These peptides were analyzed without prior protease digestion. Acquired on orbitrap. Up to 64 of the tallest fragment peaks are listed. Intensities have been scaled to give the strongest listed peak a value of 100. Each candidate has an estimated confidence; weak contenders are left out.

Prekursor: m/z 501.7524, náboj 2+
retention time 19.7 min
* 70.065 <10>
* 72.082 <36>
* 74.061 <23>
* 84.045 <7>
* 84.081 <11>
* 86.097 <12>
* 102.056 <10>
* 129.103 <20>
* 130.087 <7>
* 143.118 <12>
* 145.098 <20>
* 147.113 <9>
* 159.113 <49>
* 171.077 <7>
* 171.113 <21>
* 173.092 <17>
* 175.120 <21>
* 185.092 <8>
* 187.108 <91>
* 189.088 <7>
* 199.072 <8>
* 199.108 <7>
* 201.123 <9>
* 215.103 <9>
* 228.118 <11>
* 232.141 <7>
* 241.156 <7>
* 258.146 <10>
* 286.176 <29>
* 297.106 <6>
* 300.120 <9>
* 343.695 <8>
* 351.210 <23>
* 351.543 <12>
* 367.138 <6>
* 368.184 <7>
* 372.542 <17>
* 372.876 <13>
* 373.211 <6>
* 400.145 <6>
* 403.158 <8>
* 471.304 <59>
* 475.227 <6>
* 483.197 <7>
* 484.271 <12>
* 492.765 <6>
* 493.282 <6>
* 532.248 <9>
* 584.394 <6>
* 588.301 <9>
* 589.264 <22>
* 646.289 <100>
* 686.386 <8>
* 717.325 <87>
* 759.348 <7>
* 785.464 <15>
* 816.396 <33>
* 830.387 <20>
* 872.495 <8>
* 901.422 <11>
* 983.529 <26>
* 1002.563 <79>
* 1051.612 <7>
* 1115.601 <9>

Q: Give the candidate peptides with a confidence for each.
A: SVVAGGGGGEGR, probability 99%

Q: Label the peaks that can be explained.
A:
72.082  immonium V
84.045  immonium E-H2O
102.056  immonium E
143.118  internal VA-CO
159.113  a2
171.113  internal VA
175.120  y1
187.108  b2
232.141  y2
286.176  b3
475.227  y5
532.248  y6
589.264  y7
646.289  y8
717.325  y9
816.396  y10

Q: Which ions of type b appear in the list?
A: b2 and b3.

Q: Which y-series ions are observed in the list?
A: y1, y2, y5, y6, y7, y8, y9 and y10.

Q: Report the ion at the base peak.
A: The annotation at m/z 646.289 is y8, which stands for the last 8 residues (GGGGGEGR), charge 1+.